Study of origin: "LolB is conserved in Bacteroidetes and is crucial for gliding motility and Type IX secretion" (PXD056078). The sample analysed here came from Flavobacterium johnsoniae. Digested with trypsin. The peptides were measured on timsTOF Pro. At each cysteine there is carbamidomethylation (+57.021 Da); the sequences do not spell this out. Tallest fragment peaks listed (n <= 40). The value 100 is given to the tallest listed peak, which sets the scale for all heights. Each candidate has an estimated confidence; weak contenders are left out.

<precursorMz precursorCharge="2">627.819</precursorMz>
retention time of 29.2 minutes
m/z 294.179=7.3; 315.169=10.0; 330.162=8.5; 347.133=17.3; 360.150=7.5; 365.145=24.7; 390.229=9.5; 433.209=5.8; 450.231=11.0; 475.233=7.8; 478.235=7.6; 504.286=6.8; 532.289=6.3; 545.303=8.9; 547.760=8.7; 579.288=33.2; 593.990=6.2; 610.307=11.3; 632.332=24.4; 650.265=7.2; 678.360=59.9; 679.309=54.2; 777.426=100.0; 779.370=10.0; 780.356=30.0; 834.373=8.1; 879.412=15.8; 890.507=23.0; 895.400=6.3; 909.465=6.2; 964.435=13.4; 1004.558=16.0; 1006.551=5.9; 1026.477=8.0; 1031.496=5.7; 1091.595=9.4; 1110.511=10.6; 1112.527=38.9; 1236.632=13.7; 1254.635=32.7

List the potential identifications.
YSNIVVNGNFK (90%)

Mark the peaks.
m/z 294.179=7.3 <y2>; 315.169=10.0 <int SNI>; 330.162=8.5 <n/a>; 347.133=17.3 <b3-H2O>; 360.150=7.5 <n/a>; 365.145=24.7 <b3>; 390.229=9.5 <n/a>; 433.209=5.8 <n/a>; 450.231=11.0 <n/a>; 475.233=7.8 <n/a>; 478.235=7.6 <b4>; 504.286=6.8 <n/a>; 532.289=6.3 <n/a>; 545.303=8.9 <n/a>; 547.760=8.7 <n/a>; 579.288=33.2 <y5>; 593.990=6.2 <n/a>; 610.307=11.3 <n/a>; 632.332=24.4 <n/a>; 650.265=7.2 <n/a>; 678.360=59.9 <y6>; 679.309=54.2 <n/a>; 777.426=100.0 <y7>; 779.370=10.0 <n/a>; 780.356=30.0 <n/a>; 834.373=8.1 <n/a>; 879.412=15.8 <n/a>; 890.507=23.0 <y8>; 895.400=6.3 <n/a>; 909.465=6.2 <n/a>; 964.435=13.4 <n/a>; 1004.558=16.0 <y9>; 1006.551=5.9 <n/a>; 1026.477=8.0 <n/a>; 1031.496=5.7 <n/a>; 1091.595=9.4 <y10>; 1110.511=10.6 <n/a>; 1112.527=38.9 <n/a>; 1236.632=13.7 <n/a>; 1254.635=32.7 <n/a>
Likely co-fragmented peptide: AAFGQM(ox)SDAALR (2+, m/z 627.30): b5 475.233, y5 545.303, y6 632.332, y7 779.370